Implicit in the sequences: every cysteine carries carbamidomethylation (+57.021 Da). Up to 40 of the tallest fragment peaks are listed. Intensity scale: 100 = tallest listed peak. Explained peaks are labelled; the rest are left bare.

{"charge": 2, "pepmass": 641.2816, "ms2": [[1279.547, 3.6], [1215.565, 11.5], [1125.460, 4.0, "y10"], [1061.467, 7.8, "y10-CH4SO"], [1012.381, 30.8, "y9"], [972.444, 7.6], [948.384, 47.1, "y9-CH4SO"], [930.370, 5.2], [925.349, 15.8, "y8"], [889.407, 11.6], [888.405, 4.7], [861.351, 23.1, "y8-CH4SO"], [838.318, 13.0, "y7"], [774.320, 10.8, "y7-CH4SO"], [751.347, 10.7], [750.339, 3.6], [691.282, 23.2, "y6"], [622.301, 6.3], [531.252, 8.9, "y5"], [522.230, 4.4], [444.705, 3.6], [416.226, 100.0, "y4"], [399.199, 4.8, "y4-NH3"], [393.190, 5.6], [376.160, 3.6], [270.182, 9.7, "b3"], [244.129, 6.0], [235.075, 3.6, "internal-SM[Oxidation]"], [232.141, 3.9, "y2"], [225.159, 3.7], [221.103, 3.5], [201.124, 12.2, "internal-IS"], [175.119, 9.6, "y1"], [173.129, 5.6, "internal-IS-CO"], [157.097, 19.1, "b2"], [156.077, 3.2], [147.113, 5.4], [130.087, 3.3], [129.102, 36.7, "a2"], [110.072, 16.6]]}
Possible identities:
1. GVISSM[Oxidation]CDPSGR (0.99)
PTMs: oxidation on M6 | Elemental formula: C49H84N16O20S2 | Calculated monoisotopic mass: 1280.5489 Da | Precursor error: -0.2 ppm | Backbone bonds with an ion: 9 of 11 | Taxon: Spodoptera frugiperda | Neutral mass: 1280.549 Da | Order not fixed by the main ion series: G1-V2, P9-S10

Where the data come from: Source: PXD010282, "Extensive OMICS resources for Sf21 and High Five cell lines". Species in the dataset: Spodoptera frugiperda and Trichoplusia ni. Recorded for this sample: strain: Sf21; material: cells; extract: tryptic peptides, high pH reversed-phase prefractionated; method: MaxQuant Andromeda peak list, HCD FTMS. Protein digestion was performed with trypsin. The peak lists were processed by MaxQuant, which moves fragments of known charge to their 1+ m/z.